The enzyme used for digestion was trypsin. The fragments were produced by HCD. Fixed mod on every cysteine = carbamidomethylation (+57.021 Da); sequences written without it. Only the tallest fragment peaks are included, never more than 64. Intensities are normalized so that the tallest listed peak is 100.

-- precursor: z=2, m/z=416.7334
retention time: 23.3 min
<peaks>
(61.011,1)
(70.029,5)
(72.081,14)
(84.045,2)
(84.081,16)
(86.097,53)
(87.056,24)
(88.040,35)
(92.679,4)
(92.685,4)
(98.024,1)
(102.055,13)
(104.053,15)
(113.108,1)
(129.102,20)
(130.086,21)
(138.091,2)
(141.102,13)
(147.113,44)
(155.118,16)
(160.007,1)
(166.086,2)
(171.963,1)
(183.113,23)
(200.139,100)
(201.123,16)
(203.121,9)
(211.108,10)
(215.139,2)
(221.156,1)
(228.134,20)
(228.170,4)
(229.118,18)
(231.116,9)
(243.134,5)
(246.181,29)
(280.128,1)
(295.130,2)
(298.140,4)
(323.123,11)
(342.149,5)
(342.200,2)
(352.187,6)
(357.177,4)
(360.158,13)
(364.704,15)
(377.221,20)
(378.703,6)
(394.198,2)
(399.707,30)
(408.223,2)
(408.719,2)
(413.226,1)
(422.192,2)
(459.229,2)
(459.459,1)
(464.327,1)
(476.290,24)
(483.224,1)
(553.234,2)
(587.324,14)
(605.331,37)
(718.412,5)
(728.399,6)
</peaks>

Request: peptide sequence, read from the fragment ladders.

The precursor, m/z 416.7334 with charge state 2+, has neutral mass 831.452 Da.

y ions: C-terminus first, starting mass water plus a proton (19.018):
y1 147.113: +128.095 = K
y2 246.181: +99.068 = V
y3 377.221: +131.040 = M
y4 476.290: +99.069 = V
y5 605.331: +129.041 = E
y6 718.412: +113.081 = L/I
From the last y ion up to MH+: 114.05 = N

The b ions, taken from the N-terminus, build up from a proton (1.007):
b2 228.134: +227.127 = maybe A + R, or L/I + N, or Q + V; order not shown
b3 357.177: +129.043 = E

The peptide matched here is NLEVMVK; its mass is calculated as 831.452 Da. The masses do not tell L from I, so that choice is not read from the ladders.

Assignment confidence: secure
Peak assignments: 72.081 V immonium; 84.045 E-H2O immonium; 84.081 K-NH3 immonium; 86.097 L/I immonium; 87.056 a1; 102.055 E immonium; 104.053 M immonium; 129.102 y1-H2O; 130.086 y1-NH3; 147.113 y1; 200.139 a2; 201.123 int. EV-CO; 203.121 int. VM-CO; 211.108 b2-NH3; 215.139 int. LE-CO; 228.134 b2; 228.170 y2-H2O; 229.118 int. EV; 231.116 int. VM; 243.134 int. LE; 246.181 y2; 342.149 int. EVM-H2O; 342.200 int. LEV; 357.177 b3; 360.158 int. EVM; 377.221 y3; 408.223 precursor-NH3++; 459.229 int. EVMV; 476.290 y4; 587.324 y5-H2O; 605.331 y5; 718.412 y6